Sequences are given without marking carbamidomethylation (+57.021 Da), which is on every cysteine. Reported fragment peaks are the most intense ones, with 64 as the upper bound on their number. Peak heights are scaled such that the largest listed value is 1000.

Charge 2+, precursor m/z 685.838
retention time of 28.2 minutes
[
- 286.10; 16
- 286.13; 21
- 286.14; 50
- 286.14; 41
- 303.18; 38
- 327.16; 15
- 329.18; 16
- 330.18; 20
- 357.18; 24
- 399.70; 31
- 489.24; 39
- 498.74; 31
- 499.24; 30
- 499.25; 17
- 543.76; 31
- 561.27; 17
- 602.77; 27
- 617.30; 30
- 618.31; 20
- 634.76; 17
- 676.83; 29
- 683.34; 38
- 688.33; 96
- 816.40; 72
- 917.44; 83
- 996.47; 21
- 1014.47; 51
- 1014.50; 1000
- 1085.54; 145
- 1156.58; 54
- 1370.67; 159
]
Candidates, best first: {"VDAAPTQAQADGAR": "secure"}
Modifications: none | Formula: C55H91N19O22 | Theoretical neutral mass: 1369.6586 Da | Share of listed intensity explained: 87% | Backbone bonds with an ion: 9 of 13 | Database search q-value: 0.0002 | Precursor neutral mass: 1369.661 Da
Interpreted peaks:
[
- 286.10; 16 = n/a
- 286.13; 21 = n/a
- 286.14; 50 = b3
- 286.14; 41 = n/a
- 303.18; 38 = y3
- 327.16; 15 = n/a
- 329.18; 16 = a4
- 330.18; 20 = n/a
- 357.18; 24 = b4
- 399.70; 31 = y8-H2O++
- 489.24; 39 = y5
- 498.74; 31 = y10-H2O++
- 499.24; 30 = y10-NH3++
- 499.25; 17 = n/a
- 543.76; 31 = n/a
- 561.27; 17 = n/a
- 602.77; 27 = n/a
- 617.30; 30 = y6
- 618.31; 20 = n/a
- 634.76; 17 = n/a
- 676.83; 29 = p-H2O++
- 683.34; 38 = b7
- 688.33; 96 = y7
- 816.40; 72 = y8
- 917.44; 83 = y9
- 996.47; 21 = y10-H2O
- 1014.47; 51 = n/a
- 1014.50; 1000 = y10
- 1085.54; 145 = y11
- 1156.58; 54 = y12
- 1370.67; 159 = p
]

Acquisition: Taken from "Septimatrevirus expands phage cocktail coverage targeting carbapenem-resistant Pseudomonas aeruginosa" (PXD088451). Protein cleavage by trypsin. Note that the instrument was timsTOF HT.